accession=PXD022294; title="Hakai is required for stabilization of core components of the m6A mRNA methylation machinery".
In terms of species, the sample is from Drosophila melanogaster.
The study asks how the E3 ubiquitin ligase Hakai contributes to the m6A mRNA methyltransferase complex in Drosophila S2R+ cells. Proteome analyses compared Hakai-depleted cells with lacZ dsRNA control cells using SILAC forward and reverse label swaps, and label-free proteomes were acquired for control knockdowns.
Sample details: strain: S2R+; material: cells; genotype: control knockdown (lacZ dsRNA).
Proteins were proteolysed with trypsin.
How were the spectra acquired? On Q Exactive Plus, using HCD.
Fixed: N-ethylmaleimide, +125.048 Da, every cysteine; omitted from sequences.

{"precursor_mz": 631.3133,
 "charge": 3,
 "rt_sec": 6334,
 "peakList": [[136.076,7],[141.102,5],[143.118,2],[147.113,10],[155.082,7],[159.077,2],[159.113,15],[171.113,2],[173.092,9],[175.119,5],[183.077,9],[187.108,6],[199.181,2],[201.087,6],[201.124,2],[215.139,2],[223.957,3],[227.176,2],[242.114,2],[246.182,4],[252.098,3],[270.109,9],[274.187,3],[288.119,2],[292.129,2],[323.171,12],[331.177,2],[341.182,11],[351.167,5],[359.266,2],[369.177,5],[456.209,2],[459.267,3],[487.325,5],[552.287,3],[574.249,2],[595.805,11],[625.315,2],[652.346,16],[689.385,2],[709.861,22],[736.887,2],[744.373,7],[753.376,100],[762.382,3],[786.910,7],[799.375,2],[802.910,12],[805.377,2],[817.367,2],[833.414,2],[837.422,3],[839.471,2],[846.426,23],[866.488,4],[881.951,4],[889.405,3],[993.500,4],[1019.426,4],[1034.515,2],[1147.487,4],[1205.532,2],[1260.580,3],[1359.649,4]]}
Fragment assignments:
  147.113 y1
  159.077 int(AS)
  159.113 int(SV-CO)
  173.092 a2
  183.077 b2-H2O
  187.108 int(SV)
  201.087 b2
  201.124 int(LS)
  246.182 y2
  270.109 b3-H2O
  288.119 b3
  359.266 y3
  369.177 b4-H2O
  456.209 b5-H2O
  487.325 y4
  552.287 y9^2+
  595.805 y10^2+
  625.315 p-H2O^3+
  652.346 y11^2+
  689.385 y6
  709.861 y12^2+
  744.373 y13-H2O^2+
  753.376 y13^2+
  802.910 y14^2+
  837.422 y15-H2O^2+
  846.426 y15^2+
  881.951 y16^2+
Likeliest peptide: EASVSDLSREESDQLVK
Reliability: firm
Mass error: +0.5 ppm; Cleavages seen: 13 of 16; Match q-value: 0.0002; Protein's organism: Drosophila melanogaster; Neutral mass: 1890.918 Da